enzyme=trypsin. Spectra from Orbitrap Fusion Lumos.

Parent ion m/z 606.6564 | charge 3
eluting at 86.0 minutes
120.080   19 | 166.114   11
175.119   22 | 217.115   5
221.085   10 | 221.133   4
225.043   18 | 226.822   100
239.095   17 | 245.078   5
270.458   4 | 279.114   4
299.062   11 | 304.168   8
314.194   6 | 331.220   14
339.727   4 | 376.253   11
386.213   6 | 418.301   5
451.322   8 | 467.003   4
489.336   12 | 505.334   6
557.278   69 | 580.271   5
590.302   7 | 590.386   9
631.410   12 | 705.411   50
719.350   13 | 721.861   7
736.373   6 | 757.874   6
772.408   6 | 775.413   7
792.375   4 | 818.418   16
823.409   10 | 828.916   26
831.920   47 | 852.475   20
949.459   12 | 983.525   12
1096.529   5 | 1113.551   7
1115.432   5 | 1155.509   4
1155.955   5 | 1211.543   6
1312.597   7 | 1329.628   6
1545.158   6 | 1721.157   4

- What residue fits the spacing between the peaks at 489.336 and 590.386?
  The spacing comes out at 101.050. That corresponds to threonine (T), residue mass 101.048.

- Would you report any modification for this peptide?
  Yes. On the peptide: a TMTpro tag on the N-terminus.

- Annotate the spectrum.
  120.08: immonium F
166.11: y2^2+
175.12: y1
279.11: int(FM)
304.17: y4^2+
314.19: y2-NH3
331.22: y2
376.25: b1
489.34: b2
557.28: y8^2+
590.30: y4-NH3
590.39: b3
705.41: b4
719.35: y5-NH3
721.86: y11^2+
736.37: y5
818.42: y6-NH3
852.48: b5
949.46: y7-NH3
983.53: b6
1096.53: y8-NH3
1113.55: y8
1211.54: y9-NH3
1312.60: y10-NH3
1329.63: y10

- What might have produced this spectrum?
  [TMTpro]-ALTDFMVEFERR
Conf.: high

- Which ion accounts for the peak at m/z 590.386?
  Ion: b3. m/z: 590.386. Corresponds to the first 3 residues (ALT), charge 1+.

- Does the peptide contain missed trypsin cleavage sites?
  After R11; 1 in total.

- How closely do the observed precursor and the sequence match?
  The deviation from the calculated m/z of 606.6562 is +0.4 ppm.

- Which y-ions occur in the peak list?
  y1, y2, y4, y5, y8, y10 and y11.